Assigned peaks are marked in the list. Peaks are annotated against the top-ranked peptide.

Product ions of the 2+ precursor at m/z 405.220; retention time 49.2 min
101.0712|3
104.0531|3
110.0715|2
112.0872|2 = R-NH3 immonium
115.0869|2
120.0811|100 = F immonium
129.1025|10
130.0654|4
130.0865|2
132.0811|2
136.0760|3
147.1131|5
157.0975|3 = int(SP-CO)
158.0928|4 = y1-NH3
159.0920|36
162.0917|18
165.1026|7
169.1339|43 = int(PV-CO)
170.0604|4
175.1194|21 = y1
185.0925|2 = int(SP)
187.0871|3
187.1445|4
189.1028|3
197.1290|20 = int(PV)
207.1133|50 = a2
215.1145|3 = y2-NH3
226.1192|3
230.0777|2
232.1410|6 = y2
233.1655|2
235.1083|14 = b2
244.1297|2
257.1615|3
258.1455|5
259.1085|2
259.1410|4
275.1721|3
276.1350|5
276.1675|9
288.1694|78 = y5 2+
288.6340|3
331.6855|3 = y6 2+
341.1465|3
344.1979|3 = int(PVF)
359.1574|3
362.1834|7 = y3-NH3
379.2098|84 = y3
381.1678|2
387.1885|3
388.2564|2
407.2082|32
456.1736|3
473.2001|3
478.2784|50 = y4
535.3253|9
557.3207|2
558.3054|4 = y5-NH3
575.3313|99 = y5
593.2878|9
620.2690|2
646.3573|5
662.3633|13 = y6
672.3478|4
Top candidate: FSPVFGR
Posterior probability: 0.99
Next best: -
Chemical formula: C39H56N10O9
Monoisotopic mass: 808.4232 Da
Intensity explained: 72%
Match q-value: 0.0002
From protein: Aladin (Aaas, G3HV48)
Residues: 494-500
Observed mass: 808.425 Da
Order not fixed by the main ion series: none
Another precursor seems to contribute: DKDNFWMTR [z=3] - 244.1297 [b2]; 276.1675 [y2]; 359.1574 [b3]; 407.2082 [y3]; 473.2001 [b4]; 593.2878 [y4]; 620.2690 [b5]

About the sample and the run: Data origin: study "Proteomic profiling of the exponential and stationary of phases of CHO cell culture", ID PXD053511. In terms of species, the sample is from Cricetulus griseus. Digested with trypsin. Peptides were fragmented with HCD and the spectra were recorded on Orbitrap Eclipse.